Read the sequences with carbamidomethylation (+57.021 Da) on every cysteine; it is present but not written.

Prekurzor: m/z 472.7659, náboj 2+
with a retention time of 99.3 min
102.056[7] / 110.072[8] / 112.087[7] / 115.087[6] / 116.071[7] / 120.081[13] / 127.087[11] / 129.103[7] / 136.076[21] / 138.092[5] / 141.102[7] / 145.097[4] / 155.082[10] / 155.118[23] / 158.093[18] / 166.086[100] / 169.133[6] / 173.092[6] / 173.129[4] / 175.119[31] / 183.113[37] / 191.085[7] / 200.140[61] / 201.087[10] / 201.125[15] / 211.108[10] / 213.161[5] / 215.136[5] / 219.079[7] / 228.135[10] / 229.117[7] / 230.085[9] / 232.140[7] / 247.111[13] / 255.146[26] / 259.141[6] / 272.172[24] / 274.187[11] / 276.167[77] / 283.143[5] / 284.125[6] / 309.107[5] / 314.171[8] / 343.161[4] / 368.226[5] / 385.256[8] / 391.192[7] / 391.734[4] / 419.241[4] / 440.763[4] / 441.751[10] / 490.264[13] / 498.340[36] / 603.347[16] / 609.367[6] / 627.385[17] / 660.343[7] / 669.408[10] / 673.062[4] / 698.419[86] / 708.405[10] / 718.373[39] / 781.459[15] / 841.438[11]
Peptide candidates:
#1 VM(+15.99)AELLPR [0.99]
Elemental formula: C41H73N11O12S; Share of listed intensity explained: 35%; From protein: Bifunctional protein PutA (L490_1821, A0ABR4RCS8); Location: 338-345; Measured neutral mass: 943.517 Da; Order taken from the database: V1-M2
What each peak is: [(175.119, "y1 +R"), (272.172, "y2 +P"), (385.256, "y3 +L"), (498.340, "y4 +L"), (627.385, "y5 +E"), (698.419, "y6 +A"), (247.111, "b2 +VM(+15.99)"), (158.093, "y1-NH3"), (255.146, "y2-NH3"), (368.226, "y3-NH3"), (609.367, "y5-H2O"), (781.459, "y7-CH4SO"), (183.113, "b2-CH4SO"), (440.763, "prec-CH4SO 2+"), (314.171, "int(AEL)"), (102.056, "imm E"), (112.087, "imm R-NH3")]
Apparently also in the isolation window: NLDIVDTR (2+), giving b2 228.135, y2 276.167, b3 343.161, y3 391.192, y4 490.264, y5 603.347, y6 718.373

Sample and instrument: The analysed material came from Bordetella bronchiseptica. The sample: material: cells; medium: Stainer-Scholte medium. Protein cleavage by trypsin. The experiment used Q Exactive as its mass spectrometer.